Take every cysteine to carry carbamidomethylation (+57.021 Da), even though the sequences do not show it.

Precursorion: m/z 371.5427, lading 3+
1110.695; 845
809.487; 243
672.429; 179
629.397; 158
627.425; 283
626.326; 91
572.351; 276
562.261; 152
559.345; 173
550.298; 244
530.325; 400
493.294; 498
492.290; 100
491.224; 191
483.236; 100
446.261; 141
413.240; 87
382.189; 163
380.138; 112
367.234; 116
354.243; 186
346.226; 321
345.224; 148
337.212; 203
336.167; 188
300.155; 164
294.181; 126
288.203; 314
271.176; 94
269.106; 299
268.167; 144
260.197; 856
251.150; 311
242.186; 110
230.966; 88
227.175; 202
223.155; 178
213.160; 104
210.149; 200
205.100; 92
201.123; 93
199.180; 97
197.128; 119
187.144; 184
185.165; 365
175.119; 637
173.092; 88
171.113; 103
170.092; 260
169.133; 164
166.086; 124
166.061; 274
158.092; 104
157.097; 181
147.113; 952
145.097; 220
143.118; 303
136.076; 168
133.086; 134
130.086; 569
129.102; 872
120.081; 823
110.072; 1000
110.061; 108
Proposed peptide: ATMHLLADLK
P(correct): 99%
Lower-ranked matches: none close
Mods: none
Theoretical neutral mass: 1111.6060 Da
Share of listed intensity explained: 35%
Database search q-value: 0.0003
Neutral mass: 1111.606 Da
Order not shown by the fragments: A1-T2, A7-D8
Peak labels: 110.072: imm H, 147.113: y_1, 129.102: y_1-H2O, 260.197: y_2, 130.086: y_1-NH3, 809.487: y_7, 145.097: a_2, 672.429: y_6, 559.345: y_5, 300.155: internal LAD, 382.189: internal MHL, 446.261: y_4, 242.186: y_2-H2O, 483.236: internal TMHL, 173.092: b_2, 413.240: internal LLAD

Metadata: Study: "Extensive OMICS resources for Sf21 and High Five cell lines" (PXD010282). Species listed for the study: Spodoptera frugiperda and Trichoplusia ni. Sample conditions: strain: Sf21; material: cells; extract: tryptic peptides, high pH reversed-phase prefractionated; method: MaxQuant Andromeda peak list, HCD FTMS. The protease here was trypsin. Fragments with a clear isotope pattern were recalculated as singly charged ions.